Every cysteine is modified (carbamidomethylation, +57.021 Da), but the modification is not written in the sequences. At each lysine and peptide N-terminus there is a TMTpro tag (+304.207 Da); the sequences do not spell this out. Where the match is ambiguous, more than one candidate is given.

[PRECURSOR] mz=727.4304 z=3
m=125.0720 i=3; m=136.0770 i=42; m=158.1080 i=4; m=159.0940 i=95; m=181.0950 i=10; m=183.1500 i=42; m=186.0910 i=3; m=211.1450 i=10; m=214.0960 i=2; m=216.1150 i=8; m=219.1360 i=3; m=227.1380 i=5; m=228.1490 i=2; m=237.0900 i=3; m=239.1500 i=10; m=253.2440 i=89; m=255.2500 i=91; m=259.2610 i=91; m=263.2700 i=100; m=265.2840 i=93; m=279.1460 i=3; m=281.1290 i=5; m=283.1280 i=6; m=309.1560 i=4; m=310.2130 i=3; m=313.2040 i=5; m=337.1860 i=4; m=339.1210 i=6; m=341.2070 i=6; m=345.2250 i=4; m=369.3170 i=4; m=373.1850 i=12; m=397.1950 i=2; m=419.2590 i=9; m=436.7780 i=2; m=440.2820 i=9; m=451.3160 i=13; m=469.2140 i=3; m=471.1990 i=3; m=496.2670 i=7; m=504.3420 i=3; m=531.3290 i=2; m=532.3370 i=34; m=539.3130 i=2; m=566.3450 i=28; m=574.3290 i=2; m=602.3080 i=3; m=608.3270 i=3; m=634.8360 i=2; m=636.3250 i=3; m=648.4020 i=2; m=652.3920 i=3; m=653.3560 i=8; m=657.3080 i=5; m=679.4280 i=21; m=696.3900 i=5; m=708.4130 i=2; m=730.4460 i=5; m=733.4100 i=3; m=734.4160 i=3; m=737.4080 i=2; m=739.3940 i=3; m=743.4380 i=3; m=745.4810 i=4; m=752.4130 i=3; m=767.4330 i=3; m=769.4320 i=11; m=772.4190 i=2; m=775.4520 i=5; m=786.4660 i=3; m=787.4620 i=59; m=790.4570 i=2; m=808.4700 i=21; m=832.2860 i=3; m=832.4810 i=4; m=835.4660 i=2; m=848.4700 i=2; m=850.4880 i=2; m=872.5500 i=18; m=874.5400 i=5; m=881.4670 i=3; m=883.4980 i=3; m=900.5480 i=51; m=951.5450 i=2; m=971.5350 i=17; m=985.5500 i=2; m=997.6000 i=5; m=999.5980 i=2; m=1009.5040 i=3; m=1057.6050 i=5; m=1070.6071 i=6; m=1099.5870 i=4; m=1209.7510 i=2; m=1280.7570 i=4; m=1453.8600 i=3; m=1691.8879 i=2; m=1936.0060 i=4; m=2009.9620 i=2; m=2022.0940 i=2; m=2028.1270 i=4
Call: NLPTGIPIVYELDK
Reliability: firm, 99%
Not ruled out: none found
Chemical formula: C89[13C]14H168N18[15N]4O28
Calculated monoisotopic mass: 2179.2750 Da
Mass error: -2.6 ppm
Cleavages seen: 12 of 13
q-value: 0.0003
Observed mass: 2179.269 Da
Cleavage: one end was not made by the enzyme
Order taken from the database: P3-T4
Interpreted peaks: y1 +K (451.3160), y2 +D (566.3450), y3 +L (679.4280), y4 +E (808.4700), y5 +Y (971.5350), y6 +V (1070.6071), y8 +PI (1280.7570), b1 +N (419.2590), b2 +L (532.3370), b4 +PT (730.4460), b5 +G (787.4620), b6 +I (900.5480), b7 +P (997.6000), b9 +IV (1209.7510), y4-H2O (790.4570), y11-H2O(2+) (767.4330), a2 (504.3420), a6 (872.5500), int. PIV (310.2130), immonium Y (136.0770)

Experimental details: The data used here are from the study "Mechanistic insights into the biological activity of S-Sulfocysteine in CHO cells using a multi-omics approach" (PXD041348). Sampled organism(s): Cricetulus griseus. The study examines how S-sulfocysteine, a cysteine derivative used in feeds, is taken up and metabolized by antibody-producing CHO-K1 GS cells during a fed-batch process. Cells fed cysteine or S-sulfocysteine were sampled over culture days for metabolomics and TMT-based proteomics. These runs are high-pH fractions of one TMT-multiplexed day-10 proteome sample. Experimental condition: run type: fraction series; strain: CHO-K1 GS; material: cells; extract: tryptic peptides, high pH reversed-phase fraction; fraction: fraction 3. Proteins were cut into peptides with trypsin. Mass spectrometer used: timsTOF Pro.